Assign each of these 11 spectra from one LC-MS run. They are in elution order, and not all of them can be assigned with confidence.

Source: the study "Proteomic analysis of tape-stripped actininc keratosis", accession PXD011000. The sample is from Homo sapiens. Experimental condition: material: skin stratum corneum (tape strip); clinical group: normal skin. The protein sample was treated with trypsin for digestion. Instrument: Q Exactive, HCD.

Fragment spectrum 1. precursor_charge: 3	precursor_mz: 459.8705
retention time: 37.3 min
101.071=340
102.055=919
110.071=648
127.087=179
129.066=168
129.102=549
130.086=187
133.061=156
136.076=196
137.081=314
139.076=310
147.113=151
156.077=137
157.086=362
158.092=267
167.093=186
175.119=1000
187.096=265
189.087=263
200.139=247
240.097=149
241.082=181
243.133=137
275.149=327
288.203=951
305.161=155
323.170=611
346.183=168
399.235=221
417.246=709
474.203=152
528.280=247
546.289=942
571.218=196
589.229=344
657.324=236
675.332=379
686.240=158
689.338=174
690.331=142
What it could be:
#1 M[+15.9949]KD[-18.0106]TDNEEEIR, low, 45%
#2 M[+15.9949]KDTD[-18.0106]NEEEIR, very low, 35%
#3 M[+15.9949]KDT[-18.0106]DNEEEIR, very low, 10%
Assigned peaks under the best match:
101.071=340 (?)
102.055=919 (Imm-E)
110.071=648 (?)
127.087=179 (?)
129.066=168 (?)
129.102=549 (?)
130.086=187 (?)
133.061=156 (?)
136.076=196 (?)
137.081=314 (?)
139.076=310 (?)
147.113=151 (?)
156.077=137 (?)
157.086=362 (?)
158.092=267 (y1-NH3+)
167.093=186 (?)
175.119=1000 (y1+)
187.096=265 (?)
189.087=263 (?)
200.139=247 (?)
240.097=149 (?)
241.082=181 (?)
243.133=137 (int(EI))
275.149=327 (?)
288.203=951 (y2+)
305.161=155 (?)
323.170=611 (?)
346.183=168 (?)
399.235=221 (y3-H2O+)
417.246=709 (y3+)
474.203=152 (b4+)
528.280=247 (y4-H2O+)
546.289=942 (y4+)
571.218=196 (b5-H2O+)
589.229=344 (b5+)
657.324=236 (y5-H2O+)
675.332=379 (y5+)
686.240=158 (b6-NH3+)
689.338=174 (?)
690.331=142 (?)

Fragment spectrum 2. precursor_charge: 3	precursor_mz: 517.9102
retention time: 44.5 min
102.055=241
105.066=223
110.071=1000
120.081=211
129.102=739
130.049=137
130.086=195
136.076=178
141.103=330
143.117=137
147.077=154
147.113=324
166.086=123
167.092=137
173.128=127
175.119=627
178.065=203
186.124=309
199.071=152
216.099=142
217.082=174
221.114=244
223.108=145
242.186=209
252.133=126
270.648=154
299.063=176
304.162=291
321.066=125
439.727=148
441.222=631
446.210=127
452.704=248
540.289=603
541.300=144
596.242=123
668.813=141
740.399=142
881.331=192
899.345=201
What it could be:
#1 SQH[+57.0215]GESESIVHER, low, 60%
#2 SQHGE[+57.0215]SESIVHER, very low, 10%
Assigned peaks under the best match:
102.055=241 (Imm-E)
105.066=223 (?)
110.071=1000 (Imm-H)
120.081=211 (?)
129.102=739 (?)
130.049=137 (?)
130.086=195 (?)
136.076=178 (?)
141.103=330 (?)
143.117=137 (?)
147.077=154 (?)
147.113=324 (?)
166.086=123 (?)
167.092=137 (?)
173.128=127 (?)
175.119=627 (y1+)
178.065=203 (?)
186.124=309 (?)
199.071=152 (b2-NH3+)
216.099=142 (b2+)
217.082=174 (int(ES))
221.114=244 (y3++)
223.108=145 (?)
242.186=209 (?)
252.133=126 (?)
270.648=154 (y4++)
299.063=176 (?)
304.162=291 (y2+)
321.066=125 (?)
439.727=148 (?)
441.222=631 (y3+)
446.210=127 (y11+++)
452.704=248 (?)
540.289=603 (y4+)
541.300=144 (?)
596.242=123 (b5+)
668.813=141 (y11++)
740.399=142 (y6+)
881.331=192 (b8-H2O+)
899.345=201 (b8+)

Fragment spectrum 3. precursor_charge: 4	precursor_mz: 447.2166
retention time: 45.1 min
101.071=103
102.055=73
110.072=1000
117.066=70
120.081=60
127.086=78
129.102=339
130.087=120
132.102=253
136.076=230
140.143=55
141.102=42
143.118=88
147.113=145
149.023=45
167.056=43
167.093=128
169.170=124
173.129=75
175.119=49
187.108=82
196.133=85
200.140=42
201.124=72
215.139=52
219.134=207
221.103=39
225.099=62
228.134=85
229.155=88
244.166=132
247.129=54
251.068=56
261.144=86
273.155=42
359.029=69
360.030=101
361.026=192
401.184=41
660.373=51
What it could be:
#1 HSEHIHTQAGSH[+57.0215]YPK, very low, 10%
#2 HSEHIH[+57.0215]TQAGSHYPK, very low, 10%
#3 HSEH[+57.0215]IHTQAGSHYPK, very low, 10%
Assigned peaks under the best match:
101.071=103 (Imm-Q)
102.055=73 (Imm-E)
110.072=1000 (Imm-H)
117.066=70 (?)
120.081=60 (?)
127.086=78 (?)
129.102=339 (y1-H2O+)
130.087=120 (y1-NH3+)
132.102=253 (?)
136.076=230 (Imm-Y)
140.143=55 (?)
141.102=42 (?)
143.118=88 (?)
147.113=145 (y1+)
149.023=45 (?)
167.056=43 (?)
167.093=128 (?)
169.170=124 (?)
173.129=75 (?)
175.119=49 (?)
187.108=82 (?)
196.133=85 (?)
200.140=42 (?)
201.124=72 (?)
215.139=52 (?)
219.134=207 (?)
221.103=39 (?)
225.099=62 (b2+)
228.134=85 (?)
229.155=88 (?)
244.166=132 (y2+)
247.129=54 (?)
251.068=56 (?)
261.144=86 (?)
273.155=42 (?)
359.029=69 (?)
360.030=101 (?)
361.026=192 (?)
401.184=41 (?)
660.373=51 (?)

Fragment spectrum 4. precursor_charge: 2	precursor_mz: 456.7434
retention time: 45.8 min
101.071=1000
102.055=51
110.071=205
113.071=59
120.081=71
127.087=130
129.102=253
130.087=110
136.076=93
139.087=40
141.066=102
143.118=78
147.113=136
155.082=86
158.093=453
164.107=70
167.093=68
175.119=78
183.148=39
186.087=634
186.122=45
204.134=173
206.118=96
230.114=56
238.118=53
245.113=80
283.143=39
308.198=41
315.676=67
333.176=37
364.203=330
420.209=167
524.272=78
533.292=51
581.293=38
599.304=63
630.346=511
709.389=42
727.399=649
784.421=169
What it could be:
#1 GQPLSPE[+57.0215]K, very low, 30%
Assigned peaks:
101.071=1000 (Imm-Q)
102.055=51 (?)
110.071=205 (?)
113.071=59 (?)
120.081=71 (?)
127.087=130 (?)
129.102=253 (y1-H2O+)
130.087=110 (y1-NH3+)
136.076=93 (?)
139.087=40 (?)
141.066=102 (?)
143.118=78 (?)
147.113=136 (y1+)
155.082=86 (?)
158.093=453 (a2+)
164.107=70 (?)
167.093=68 (?)
175.119=78 (?)
183.148=39 (?)
186.087=634 (b2+)
186.122=45 (?)
204.134=173 (?)
206.118=96 (?)
230.114=56 (?)
238.118=53 (?)
245.113=80 (?)
283.143=39 (b3+)
308.198=41 (?)
315.676=67 (y5++)
333.176=37 (y2+)
364.203=330 (y6++)
420.209=167 (?)
524.272=78 (?)
533.292=51 (?)
581.293=38 (int(PLSPE[+57.0215]))
599.304=63 (?)
630.346=511 (y5+)
709.389=42 (y6-H2O+)
727.399=649 (y6+)
784.421=169 (?)

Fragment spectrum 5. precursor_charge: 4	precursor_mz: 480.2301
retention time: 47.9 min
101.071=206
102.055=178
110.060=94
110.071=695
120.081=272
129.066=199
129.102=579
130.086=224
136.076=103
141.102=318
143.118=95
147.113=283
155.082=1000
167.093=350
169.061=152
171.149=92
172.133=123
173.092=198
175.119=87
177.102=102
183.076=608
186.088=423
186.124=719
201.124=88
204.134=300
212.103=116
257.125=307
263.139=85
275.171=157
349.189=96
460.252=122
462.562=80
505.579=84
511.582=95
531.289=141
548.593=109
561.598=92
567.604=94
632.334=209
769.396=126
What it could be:
#1 [+57.0215]-EAGQFGHDIHHTAGQAGK, very low, 35%
#2 EAGQFGHDIH[+57.0215]HTAGQAGK, very low, 15%
#3 EAGQFGH[+57.0215]DIHHTAGQAGK, very low, 15%
Assigned peaks under the best match:
101.071=206 (Imm-Q)
102.055=178 (Imm-E)
110.060=94 (?)
110.071=695 (Imm-H)
120.081=272 (Imm-F)
129.066=199 (?)
129.102=579 (y1-H2O+)
130.086=224 (y1-NH3+)
136.076=103 (?)
141.102=318 (?)
143.118=95 (?)
147.113=283 (y1+)
155.082=1000 (?)
167.093=350 (?)
169.061=152 (?)
171.149=92 (?)
172.133=123 (?)
173.092=198 (?)
175.119=87 (?)
177.102=102 (?)
183.076=608 (?)
186.088=423 (?)
186.124=719 (y2-H2O+)
201.124=88 (?)
204.134=300 (y2+)
212.103=116 (?)
257.125=307 (int(AGQ))
263.139=85 (?)
275.171=157 (y3+)
349.189=96 (?)
460.252=122 (y5+)
462.562=80 (?)
505.579=84 (?)
511.582=95 (?)
531.289=141 (y6+)
548.593=109 (?)
561.598=92 (?)
567.604=94 (?)
632.334=209 (y7+)
769.396=126 (y8+)

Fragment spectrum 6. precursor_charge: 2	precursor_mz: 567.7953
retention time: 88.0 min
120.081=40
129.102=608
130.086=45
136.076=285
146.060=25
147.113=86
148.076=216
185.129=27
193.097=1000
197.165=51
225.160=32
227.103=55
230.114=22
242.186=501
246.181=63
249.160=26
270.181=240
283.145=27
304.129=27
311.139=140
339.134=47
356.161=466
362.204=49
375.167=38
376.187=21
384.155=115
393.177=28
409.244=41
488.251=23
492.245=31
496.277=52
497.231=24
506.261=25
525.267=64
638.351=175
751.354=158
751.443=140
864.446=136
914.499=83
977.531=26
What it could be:
#1 [+57.0215]-YYIAASYVK, fairly high, 90%
Assigned peaks:
120.081=40 (?)
129.102=608 (y1-H2O+)
130.086=45 (y1-NH3+)
136.076=285 (Imm-Y)
146.060=25 (?)
147.113=86 (y1+)
148.076=216 (?)
185.129=27 (int(IA))
193.097=1000 (a1+)
197.165=51 (?)
225.160=32 (?)
227.103=55 (?)
230.114=22 (int(AAS))
242.186=501 (?)
246.181=63 (y2+)
249.160=26 (?)
270.181=240 (?)
283.145=27 (?)
304.129=27 (?)
311.139=140 (?)
339.134=47 (?)
356.161=466 (a2+)
362.204=49 (?)
375.167=38 (?)
376.187=21 (?)
384.155=115 (b2+)
393.177=28 (int(AASY))
409.244=41 (y3+)
488.251=23 (?)
492.245=31 (?)
496.277=52 (y4+)
497.231=24 (?)
506.261=25 (?)
525.267=64 (?)
638.351=175 (y6+)
751.354=158 (?)
751.443=140 (?)
864.446=136 (?)
914.499=83 (y8+)
977.531=26 (?)

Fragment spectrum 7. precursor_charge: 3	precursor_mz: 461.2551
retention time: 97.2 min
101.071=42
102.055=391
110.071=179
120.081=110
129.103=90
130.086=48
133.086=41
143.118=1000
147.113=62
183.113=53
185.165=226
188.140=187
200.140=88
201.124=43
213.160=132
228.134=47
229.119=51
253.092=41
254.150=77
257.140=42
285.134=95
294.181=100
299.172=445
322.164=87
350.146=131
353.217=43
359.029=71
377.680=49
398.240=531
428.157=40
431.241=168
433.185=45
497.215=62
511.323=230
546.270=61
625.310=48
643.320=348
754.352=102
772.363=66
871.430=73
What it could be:
#1 [+57.0215]-IQVLVEPDHFK, medium, 75%
Assigned peaks:
101.071=42 (Imm-Q)
102.055=391 (Imm-E)
110.071=179 (Imm-H)
120.081=110 (Imm-F)
129.103=90 (y1-H2O+)
130.086=48 (y1-NH3+)
133.086=41 (?)
143.118=1000 (a1+)
147.113=62 (y1+)
183.113=53 (?)
185.165=226 (int(VL-CO))
188.140=187 (?)
200.140=88 (int(QV-CO))
201.124=43 (int(VE-CO))
213.160=132 (int(VL))
228.134=47 (int(QV))
229.119=51 (int(VE))
253.092=41 (int(DH))
254.150=77 (?)
257.140=42 (int(HF-CO))
285.134=95 (int(HF))
294.181=100 (y2+)
299.172=445 (b2+)
322.164=87 (y5++)
350.146=131 (int(PDH))
353.217=43 (?)
359.029=71 (?)
377.680=49 (y6-H2O++)
398.240=531 (b3+)
428.157=40 (?)
431.241=168 (y3+)
433.185=45 (?)
497.215=62 (int(PDHF))
511.323=230 (b4+)
546.270=61 (y4+)
625.310=48 (y5-H2O+)
643.320=348 (y5+)
754.352=102 (y6-H2O+)
772.363=66 (y6+)
871.430=73 (y7+)

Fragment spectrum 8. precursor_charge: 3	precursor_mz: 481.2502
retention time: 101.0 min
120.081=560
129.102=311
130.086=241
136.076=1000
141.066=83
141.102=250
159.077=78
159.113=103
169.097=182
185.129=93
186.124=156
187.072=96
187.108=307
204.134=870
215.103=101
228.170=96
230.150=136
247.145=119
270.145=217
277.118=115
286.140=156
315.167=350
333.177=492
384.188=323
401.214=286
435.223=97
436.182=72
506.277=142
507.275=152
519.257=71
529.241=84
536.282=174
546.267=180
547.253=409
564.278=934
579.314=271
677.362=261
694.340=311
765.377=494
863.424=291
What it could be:
#1 KGTNYLADVFEK[+57.0215], low, 55%
#2 KGTNYLADVFE[+57.0215]K, very low, 20%
Assigned peaks under the best match:
120.081=560 (Imm-F)
129.102=311 (?)
130.086=241 (?)
136.076=1000 (Imm-Y)
141.066=83 (int(GT-H2O))
141.102=250 (?)
159.077=78 (int(GT))
159.113=103 (?)
169.097=182 (b2-NH3+)
185.129=93 (int(LA))
186.124=156 (b2+)
187.072=96 (int(AD))
187.108=307 (y1-NH3+)
204.134=870 (y1+)
215.103=101 (int(DV))
228.170=96 (?)
230.150=136 (?)
247.145=119 (int(VF))
270.145=217 (b3-NH3+)
277.118=115 (int(FE))
286.140=156 (int(ADV))
315.167=350 (y2-H2O+)
333.177=492 (y2+)
384.188=323 (b4-NH3+)
401.214=286 (b4+)
435.223=97 (?)
436.182=72 (int(GTNY))
506.277=142 (?)
507.275=152 (?)
519.257=71 (?)
529.241=84 (?)
536.282=174 (a5+)
546.267=180 (b5-H2O+)
547.253=409 (b5-NH3+)
564.278=934 (b5+)
579.314=271 (y4+)
677.362=261 (b6+)
694.340=311 (y5+)
765.377=494 (y6+)
863.424=291 (b8+)

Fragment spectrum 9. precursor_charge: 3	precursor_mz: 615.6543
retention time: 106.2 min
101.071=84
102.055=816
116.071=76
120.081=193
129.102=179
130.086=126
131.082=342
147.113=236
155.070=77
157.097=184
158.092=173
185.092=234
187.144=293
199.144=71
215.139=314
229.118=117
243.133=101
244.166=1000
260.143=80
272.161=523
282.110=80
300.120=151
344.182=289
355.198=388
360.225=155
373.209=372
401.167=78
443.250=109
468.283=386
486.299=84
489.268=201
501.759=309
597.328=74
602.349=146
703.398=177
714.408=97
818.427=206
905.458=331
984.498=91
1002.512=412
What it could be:
#1 [+57.0215]-TITLEVEPSDTIENVK, medium, 70%
Assigned peaks:
101.071=84 (?)
102.055=816 (Imm-E)
116.071=76 (?)
120.081=193 (?)
129.102=179 (y1-H2O+)
130.086=126 (y1-NH3+)
131.082=342 (a1+)
147.113=236 (y1+)
155.070=77 (?)
157.097=184 (int(PS-CO))
158.092=173 (?)
185.092=234 (int(PS))
187.144=293 (int(IT-CO))
199.144=71 (?)
215.139=314 (int(IT))
229.118=117 (int(EV))
243.133=101 (int(LE))
244.166=1000 (a2+)
260.143=80 (?)
272.161=523 (b2+)
282.110=80 (int(PSD-H2O))
300.120=151 (int(PSD))
344.182=289 (int(TLE))
355.198=388 (b3-H2O+)
360.225=155 (y3+)
373.209=372 (b3+)
401.167=78 (int(PSDT))
443.250=109 (int(TLEV))
468.283=386 (b4-H2O+)
486.299=84 (?)
489.268=201 (y4+)
501.759=309 (y9++)
597.328=74 (b5-H2O+)
602.349=146 (y5+)
703.398=177 (y6+)
714.408=97 (b6+)
818.427=206 (y7+)
905.458=331 (y8+)
984.498=91 (y9-H2O+)
1002.512=412 (y9+)

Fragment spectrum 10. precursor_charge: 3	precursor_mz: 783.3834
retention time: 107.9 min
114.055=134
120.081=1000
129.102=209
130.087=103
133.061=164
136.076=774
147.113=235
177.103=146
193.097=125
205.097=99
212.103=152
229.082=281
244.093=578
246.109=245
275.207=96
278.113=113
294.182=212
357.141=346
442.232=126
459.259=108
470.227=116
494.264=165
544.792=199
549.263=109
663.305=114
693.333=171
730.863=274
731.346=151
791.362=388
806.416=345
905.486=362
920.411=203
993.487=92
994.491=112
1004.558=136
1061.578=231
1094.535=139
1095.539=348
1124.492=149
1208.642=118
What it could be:
#1 NLDH[+57.0215]GVLVVGYGFEGANSNNSK, low, 45%
#2 [+57.0215]-NLDHGVLVVGYGFEGANSNNSK, very low, 15%
Assigned peaks under the best match:
114.055=134 (?)
120.081=1000 (Imm-F)
129.102=209 (y1-H2O+)
130.087=103 (y1-NH3+)
133.061=164 (?)
136.076=774 (Imm-Y)
147.113=235 (y1+)
177.103=146 (int(GF-CO))
193.097=125 (?)
205.097=99 (int(GF))
212.103=152 (?)
229.082=281 (?)
244.093=578 (?)
246.109=245 (?)
275.207=96 (?)
278.113=113 (int(GYG))
294.182=212 (?)
357.141=346 (?)
442.232=126 (?)
459.259=108 (?)
470.227=116 (?)
494.264=165 (b9-NH3++)
544.792=199 (?)
549.263=109 (y5+)
663.305=114 (y6+)
693.333=171 (b6+)
730.863=274 (?)
731.346=151 (?)
791.362=388 (y8+)
806.416=345 (b7+)
905.486=362 (b8+)
920.411=203 (y9+)
993.487=92 (?)
994.491=112 (y19-H2O++)
1004.558=136 (b9+)
1061.578=231 (b10+)
1094.535=139 (?)
1095.539=348 (?)
1124.492=149 (y11+)
1208.642=118 (?)

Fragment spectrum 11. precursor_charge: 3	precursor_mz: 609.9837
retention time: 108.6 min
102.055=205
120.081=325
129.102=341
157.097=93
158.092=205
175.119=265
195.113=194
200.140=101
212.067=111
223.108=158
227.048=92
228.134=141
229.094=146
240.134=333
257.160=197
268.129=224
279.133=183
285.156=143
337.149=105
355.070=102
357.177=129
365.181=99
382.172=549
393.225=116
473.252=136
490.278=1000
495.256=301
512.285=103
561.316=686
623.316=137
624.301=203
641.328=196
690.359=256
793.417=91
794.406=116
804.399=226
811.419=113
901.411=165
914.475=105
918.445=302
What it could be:
#1 [+57.0215]-QVNLEIGVNNEAPFAR, low, 40%
Assigned peaks:
102.055=205 (Imm-E)
120.081=325 (Imm-F)
129.102=341 (int(GV-CO))
157.097=93 (int(GV))
158.092=205 (a1+)
175.119=265 (y1+)
195.113=194 (?)
200.140=101 (int(NL-CO))
212.067=111 (?)
223.108=158 (?)
227.048=92 (?)
228.134=141 (int(NL))
229.094=146 (int(NN))
240.134=333 (?)
257.160=197 (a2+)
268.129=224 (b2-NH3+)
279.133=183 (?)
285.156=143 (b2+)
337.149=105 (?)
355.070=102 (?)
357.177=129 (int(NLE))
365.181=99 (?)
382.172=549 (b3-NH3+)
393.225=116 (y3+)
473.252=136 (y4-NH3+)
490.278=1000 (y4+)
495.256=301 (b4-NH3+)
512.285=103 (b4+)
561.316=686 (y5+)
623.316=137 (b5-H2O+)
624.301=203 (b5-NH3+)
641.328=196 (b5+)
690.359=256 (y6+)
793.417=91 (b7-H2O+)
794.406=116 (b7-NH3+)
804.399=226 (y7+)
811.419=113 (?)
901.411=165 (y8-NH3+)
914.475=105 (p++)
918.445=302 (y8+)